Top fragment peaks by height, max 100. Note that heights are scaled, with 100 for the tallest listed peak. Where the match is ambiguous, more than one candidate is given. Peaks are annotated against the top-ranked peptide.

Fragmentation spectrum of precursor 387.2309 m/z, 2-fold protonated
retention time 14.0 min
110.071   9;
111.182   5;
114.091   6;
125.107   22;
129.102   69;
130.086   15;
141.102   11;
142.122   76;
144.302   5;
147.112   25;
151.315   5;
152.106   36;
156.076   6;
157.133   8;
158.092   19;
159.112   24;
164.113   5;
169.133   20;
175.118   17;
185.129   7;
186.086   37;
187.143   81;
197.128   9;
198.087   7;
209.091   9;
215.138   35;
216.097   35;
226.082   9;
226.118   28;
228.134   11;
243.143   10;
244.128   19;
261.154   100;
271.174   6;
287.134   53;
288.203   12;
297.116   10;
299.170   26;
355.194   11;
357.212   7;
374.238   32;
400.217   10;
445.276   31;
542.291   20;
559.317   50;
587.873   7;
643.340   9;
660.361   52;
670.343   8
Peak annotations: y1 at 147.112; y2 at 261.154; y3 at 374.238; y4 at 445.276; y5 at 559.317; y6 at 660.361; b2 at 215.138; b4 at 400.217; y1-18 at 129.102; y1-17 at 130.086; y2-18 at 243.143; y2-17 at 244.128; y3-17 at 357.212; y5-17 at 542.291; y6-17 at 643.340; b2-18 at 197.128; a2 at 187.143; int(AL-28) at 157.133; int(NA-28) at 158.092; int(AL) at 185.129; int(NA) at 186.086; int(TN-18) at 198.087; int(TN) at 216.097; int(LN) at 228.134; int(TNA) at 287.134; int(NAL) at 299.170
Sequence: LTNALNK
Confidence: 0.99
Modified residues: none
Molecular formula: C33H60N10O11
Cleavages seen: 6 of 6
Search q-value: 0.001
Measured neutral mass: 772.447 Da

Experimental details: The sample was sourced from Saccharomycopsis capsularis. The study asks whether the tRNA-Leu(CAG) gene retained in Saccharomycopsis yeasts takes part in translation of CUG codons, which are normally read as serine. This dataset holds proteomics of S. capsularis strain CBS5638 grown vegetatively, with peptide fractions and a whole cell lysate analysed to check whether CUG sites are translated as Ser or Leu. Peptides were generated by digestion with trypsin. Tandem mass spectra were obtained on Q Exactive by means of HCD fragmentation.